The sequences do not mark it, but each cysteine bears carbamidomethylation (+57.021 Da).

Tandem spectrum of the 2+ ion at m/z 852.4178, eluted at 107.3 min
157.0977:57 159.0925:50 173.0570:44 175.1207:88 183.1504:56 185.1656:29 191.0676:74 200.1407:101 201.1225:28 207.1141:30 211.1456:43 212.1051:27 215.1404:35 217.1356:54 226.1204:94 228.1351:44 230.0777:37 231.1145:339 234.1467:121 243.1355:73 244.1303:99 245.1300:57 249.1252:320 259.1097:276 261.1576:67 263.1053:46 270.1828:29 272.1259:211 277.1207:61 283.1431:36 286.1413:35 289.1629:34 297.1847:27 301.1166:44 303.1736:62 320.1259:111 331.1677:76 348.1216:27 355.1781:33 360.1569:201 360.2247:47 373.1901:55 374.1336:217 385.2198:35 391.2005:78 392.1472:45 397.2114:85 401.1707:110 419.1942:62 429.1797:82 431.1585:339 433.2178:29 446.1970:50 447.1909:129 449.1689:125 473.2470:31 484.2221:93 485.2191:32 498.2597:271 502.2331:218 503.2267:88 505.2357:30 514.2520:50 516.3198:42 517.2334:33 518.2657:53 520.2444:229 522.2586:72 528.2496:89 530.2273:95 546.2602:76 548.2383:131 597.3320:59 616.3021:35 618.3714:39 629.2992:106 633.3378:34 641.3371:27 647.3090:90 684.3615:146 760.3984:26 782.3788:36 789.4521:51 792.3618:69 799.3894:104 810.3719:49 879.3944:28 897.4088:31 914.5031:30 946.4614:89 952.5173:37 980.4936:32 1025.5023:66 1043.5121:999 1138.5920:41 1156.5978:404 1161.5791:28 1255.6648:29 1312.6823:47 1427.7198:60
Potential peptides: {"EFDGVLPFDSVTYSK": "99%"}
Precursor error: +7.1 ppm | Intensity explained: 62% | Backbone bonds with an ion: 12 of 14 | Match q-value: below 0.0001 | Organism: Bombyx mori
What each peak is: y9 at 1043.51; y10 at 1156.60; b4-H2O at 431.16; a2 at 249.13; b2-H2O at 259.11; y4 at 498.26; a5 at 520.24; b3-H2O at 374.13; DGV internal at 272.13; PFD internal at 360.16; y6 at 684.36; b5 at 548.24; PFDS internal at 447.19; b4 at 449.17; y2 at 234.15; FDG internal at 320.13; y7 at 799.39; b5-H2O at 530.23; PFDSVT internal at 647.31; y8 at 946.46; y3 at 397.21; PFDSV internal at 546.26; y9++ at 522.26; y9-H2O at 1025.50; FDGV internal at 419.19; b2 at 277.12; y13 at 1427.72; y5 at 597.33; PF internal at 245.13; GV internal at 157.10; LP-CO internal at 183.15; PF-CO internal at 217.14; y12 at 1312.68; FD internal at 263.11; b3 at 392.15; DG internal at 173.06; LP internal at 211.15; y10-H2O at 1138.59; GVL internal at 270.18; y11 at 1255.66
Probably mixed in: NIDGNVGFMDTLSNQYSSVGVVNK (3+, m/z 853.41): b2 at 228.14; y2 at 261.16; y3 at 360.22; y5 at 516.32; y8 at 789.45; y9 at 952.52

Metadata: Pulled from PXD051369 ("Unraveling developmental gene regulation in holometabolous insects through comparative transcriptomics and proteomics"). Sample origin: Bombyx mori. Conditions of this sample: material: whole animal; time: egg, freshly laid (white); stage: egg. Peptides were generated by digestion with trypsin. Run on Orbitrap Exploris 480, fragmented with HCD.